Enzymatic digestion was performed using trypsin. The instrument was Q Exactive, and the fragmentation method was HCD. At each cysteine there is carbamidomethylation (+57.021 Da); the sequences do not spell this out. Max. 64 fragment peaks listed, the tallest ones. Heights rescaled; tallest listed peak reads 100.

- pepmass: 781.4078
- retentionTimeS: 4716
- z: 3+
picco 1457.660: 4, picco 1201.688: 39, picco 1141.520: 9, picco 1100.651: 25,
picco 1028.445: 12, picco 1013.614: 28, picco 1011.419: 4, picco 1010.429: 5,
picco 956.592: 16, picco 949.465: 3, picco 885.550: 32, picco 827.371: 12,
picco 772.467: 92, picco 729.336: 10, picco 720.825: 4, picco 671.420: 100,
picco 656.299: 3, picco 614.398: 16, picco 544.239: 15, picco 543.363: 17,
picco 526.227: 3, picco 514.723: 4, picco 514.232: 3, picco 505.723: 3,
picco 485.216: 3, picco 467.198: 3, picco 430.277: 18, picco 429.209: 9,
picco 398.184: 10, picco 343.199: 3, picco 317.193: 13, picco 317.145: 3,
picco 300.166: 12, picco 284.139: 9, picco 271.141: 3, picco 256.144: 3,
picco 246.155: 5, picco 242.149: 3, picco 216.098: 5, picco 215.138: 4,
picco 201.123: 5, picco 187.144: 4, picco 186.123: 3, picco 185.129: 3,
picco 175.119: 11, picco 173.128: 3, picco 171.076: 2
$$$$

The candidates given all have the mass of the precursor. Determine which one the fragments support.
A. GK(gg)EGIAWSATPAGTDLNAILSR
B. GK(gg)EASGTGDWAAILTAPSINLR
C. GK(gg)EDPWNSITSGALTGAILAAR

C, namely GK(gg)EDPWNSITSGALTGAILAAR. b and y ion matches: 3 for A, 3 for B and 22 for C.

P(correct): 0.99
Labelled peaks: y1 175.12; y2 246.16; y3 317.19; y4 430.28; y5 543.36; y6 614.40; y7 671.42; y8 772.47; y9 885.55; y10 956.59; y11 1013.61; y12 1100.65; y13 1201.69; b2 300.17; b3 429.21; b4 544.24; b6 827.37; b8 1028.45; b8++ 514.72; b9 1141.52; b13 1457.66; b13++ 729.34; b4-H2O 526.23; b8-H2O 1010.43; b8-NH3 1011.42; b8-H2O++ 505.72; b11-H2O++ 656.30; b13-NH3++ 720.83; internal SI-CO 173.13; internal AL 185.13; internal IT-CO 187.14; internal SI 201.12; internal IT 215.14; internal SGA 216.10; internal GAL 242.15; internal PW-CO 256.14; internal PW 284.14; internal TSGA 317.15; internal GALT 343.20; internal PWN 398.18; internal PWNS 485.22